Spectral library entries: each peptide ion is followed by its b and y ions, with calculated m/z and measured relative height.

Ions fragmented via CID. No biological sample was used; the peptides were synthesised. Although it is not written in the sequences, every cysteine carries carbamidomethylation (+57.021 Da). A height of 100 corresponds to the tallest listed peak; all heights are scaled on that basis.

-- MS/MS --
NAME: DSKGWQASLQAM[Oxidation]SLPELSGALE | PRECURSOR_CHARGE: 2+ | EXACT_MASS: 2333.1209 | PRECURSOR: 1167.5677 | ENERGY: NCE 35
    Peak m/z    intensity          Ion
    1946.953         3.00          y18
    1945.932         2.00          b18
    1858.900         7.00          b17
    1760.874         3.00          y17
    1745.816         5.00          b16
    1632.815         5.00          y16
    1616.774         1.00          b15
    1561.778         8.00          y15
    1519.721        71.00          b14
    1474.746         5.00          y14
    1406.637         8.00          b13
    1361.662        12.00          y13
    1319.605        15.00          b12
    1233.603        14.00          y12
    1172.569         2.00          b11
    1110.054        10.00       y21^2+
    1101.532        22.00          b10
    1094.041        31.01       b21^2+
    1066.538         4.00       y20^2+
    1037.499        20.00       b20^2+
    1015.531        11.00          y10
     973.474        22.00           b9
     929.954         7.00       b17^2+
     928.499        11.00           y9
     873.412         1.00       b16^2+
     860.390         5.00           b8
     815.415       100.00           y8
     773.358        10.00           b7
     703.822         2.00       b13^2+
     702.321         5.00           b6
     589.319         5.00           y6
     574.262         4.00           b5
     476.235         4.00           y5

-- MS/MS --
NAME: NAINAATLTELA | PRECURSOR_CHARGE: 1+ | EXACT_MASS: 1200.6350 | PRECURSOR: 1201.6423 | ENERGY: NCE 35
    Peak m/z    intensity          Ion
    1112.595       100.00          b11
    1016.562         2.00          y10
     999.511        34.01          b10
     903.478         4.00           y9
     870.468        12.00           b9
     769.420        23.00           b8
     718.398         2.00           y7
     656.336         4.00           b7
     647.361         3.00           y6
     555.289         3.00           b6

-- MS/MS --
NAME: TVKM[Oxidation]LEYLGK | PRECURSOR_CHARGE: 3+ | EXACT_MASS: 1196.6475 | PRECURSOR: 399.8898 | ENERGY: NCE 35
    Peak m/z    intensity          Ion
     869.444         1.00           y7
     718.380         3.00           b6
     609.324         4.00           y5
     589.338         2.00           b5
     548.807        11.00        y9^2+
     499.273       100.00        y8^2+
     497.768         2.00        b8^2+
     480.282        33.01           y4
     476.254         1.00           b4
     441.225         3.00        b7^2+
     361.708         1.00        y6^2+
     359.694        21.00        b6^2+
     317.218         7.00           y3
     295.173         2.00        b5^2+
     240.644         3.00        y4^2+
     204.134         4.00           y2
     201.123        18.01           b2

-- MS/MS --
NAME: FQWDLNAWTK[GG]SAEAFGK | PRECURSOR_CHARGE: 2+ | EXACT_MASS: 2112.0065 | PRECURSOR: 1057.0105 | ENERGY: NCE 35
    Peak m/z    intensity          Ion
    1966.908         1.00          b16
    1909.887        15.00          b15
    1837.887        16.00          y15
    1762.818        13.00          b14
    1691.781        13.00          b13
    1651.807        24.00          y14
    1562.739         9.00          b12
    1536.781        28.00          y13
    1491.702         8.00          b11
    1423.696        68.99          y12
    1404.670        21.00          b10
    1309.654        66.99          y11
    1238.616       100.00          y10
    1162.532         9.00           b9
    1061.484         6.00           b8
     983.476         9.00       y16^2+
     955.447        11.00       b15^2+
     951.489        43.99           y8
     919.447        64.99       y15^2+
     881.913         4.00       b14^2+
     875.405        34.01           b7
     846.394         2.00       b13^2+
     826.407         8.00       y14^2+
     804.367        13.00           b6
     781.873         2.00       b12^2+
     768.894        12.00       y13^2+
     746.354         3.00       b11^2+
     712.352         7.00       y12^2+
     709.352        77.98           y7
     702.838         3.00       b10^2+
     690.325        21.00           b5
     655.330         3.00       y11^2+
     622.320        18.99           y6
     619.812         2.00       y10^2+
     577.241        15.00           b4
     551.282        20.00           y5
     526.772         3.00        y9^2+
     462.214         9.00           b3
     422.240        25.00           y4
     351.203        18.01           y3

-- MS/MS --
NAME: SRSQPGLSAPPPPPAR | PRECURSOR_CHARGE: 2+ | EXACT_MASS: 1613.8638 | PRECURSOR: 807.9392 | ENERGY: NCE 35
    Peak m/z    intensity          Ion
    1440.759        23.54          b15
    1371.738        19.60          y14
    1284.706         7.84          y13
    1272.670         1.96          b13
    1175.617         9.80          b12
    1156.647        56.88          y12
    1078.564        13.72          b11
    1059.595         5.88          y11
    1002.573         5.88          y10
     981.511        13.72          b10
     889.489        21.57           y9
     884.458        54.88           b9
     813.421         3.92           b8
     802.457         5.88           y8
     764.423        21.57       y15^2+
     731.420       100.00           y7
     726.389         9.80           b7
     720.883         9.80       b15^2+
     686.373         3.92       y14^2+
     685.365         3.92       b14^2+
     642.857         3.92       y13^2+
     636.838         3.92       b13^2+
     634.367        21.57           y6
     613.305         7.84           b6
     588.312         3.92       b12^2+
     578.827         3.92       y12^2+
     556.284         3.92           b5
     539.786         5.88       b11^2+
     537.314        13.72           y5
     530.301         7.84       y11^2+
     501.790         3.92       y10^2+
     491.259         3.92       b10^2+
     459.231         9.80           b4
     440.262         7.84           y4
     407.214        54.88        b8^2+
     343.209         1.96           y3
     331.172         5.88           b3
     244.140         3.92           b2